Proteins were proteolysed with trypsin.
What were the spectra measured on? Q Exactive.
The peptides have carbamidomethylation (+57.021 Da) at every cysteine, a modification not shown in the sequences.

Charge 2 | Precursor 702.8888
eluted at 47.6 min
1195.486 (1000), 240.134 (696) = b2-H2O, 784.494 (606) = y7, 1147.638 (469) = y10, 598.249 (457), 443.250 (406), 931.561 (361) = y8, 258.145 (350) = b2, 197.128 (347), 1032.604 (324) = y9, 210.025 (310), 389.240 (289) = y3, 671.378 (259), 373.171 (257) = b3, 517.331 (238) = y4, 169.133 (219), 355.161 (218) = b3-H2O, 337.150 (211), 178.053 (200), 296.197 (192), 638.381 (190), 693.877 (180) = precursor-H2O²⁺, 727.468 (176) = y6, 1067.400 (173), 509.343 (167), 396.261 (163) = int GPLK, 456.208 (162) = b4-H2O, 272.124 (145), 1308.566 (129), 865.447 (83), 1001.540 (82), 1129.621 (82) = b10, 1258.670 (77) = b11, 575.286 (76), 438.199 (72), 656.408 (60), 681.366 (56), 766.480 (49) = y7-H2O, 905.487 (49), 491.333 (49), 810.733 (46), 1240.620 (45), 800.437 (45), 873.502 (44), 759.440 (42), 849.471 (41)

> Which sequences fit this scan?
EKDTFGPLKLEK (very strong)

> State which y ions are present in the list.
y3, y4, y6, y7, y8, y9 and y10.

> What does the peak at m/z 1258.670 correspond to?
m/z 1258.670 is labelled b11, which refers to the first 11 residues (EKDTFGPLKLE), charge 1+.

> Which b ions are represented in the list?
b2, b3, b10 and b11.

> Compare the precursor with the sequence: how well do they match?
The error is -2.1 ppm, given a calculated m/z of 702.8903.